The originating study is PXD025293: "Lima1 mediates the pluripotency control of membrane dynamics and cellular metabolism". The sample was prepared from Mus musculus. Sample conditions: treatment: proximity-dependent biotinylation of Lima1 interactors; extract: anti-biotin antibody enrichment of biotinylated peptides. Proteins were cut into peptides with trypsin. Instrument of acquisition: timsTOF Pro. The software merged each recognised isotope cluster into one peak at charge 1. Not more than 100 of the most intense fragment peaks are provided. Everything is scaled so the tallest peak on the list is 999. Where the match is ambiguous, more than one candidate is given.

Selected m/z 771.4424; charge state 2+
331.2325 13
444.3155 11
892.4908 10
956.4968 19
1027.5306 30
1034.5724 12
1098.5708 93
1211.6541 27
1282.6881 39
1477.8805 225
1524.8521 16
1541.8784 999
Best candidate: SINRPM[Oxidation]LQAAIALK (90%)
Mass error: -3.7 ppm
Intensity explained: 84%
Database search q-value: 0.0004
From protein: Bifunctional epoxide hydrolase 2 (Ephx2, P34914)
Residues: 100-113
Protein's organism: Mus musculus
Precursor neutral mass: 1540.870 Da
Residues whose order the peaks leave open: S1-Q8, L13-K14
Fragment matches: 331.2325 [y3], 444.3155 [y4], 892.4908 [b8-CH4SO], 956.4968 [b8], 1027.5306 [b9], 1034.5724 [b10-CH4SO], 1098.5708 [b10], 1211.6541 [b11], 1282.6881 [b12], 1541.8784 [p]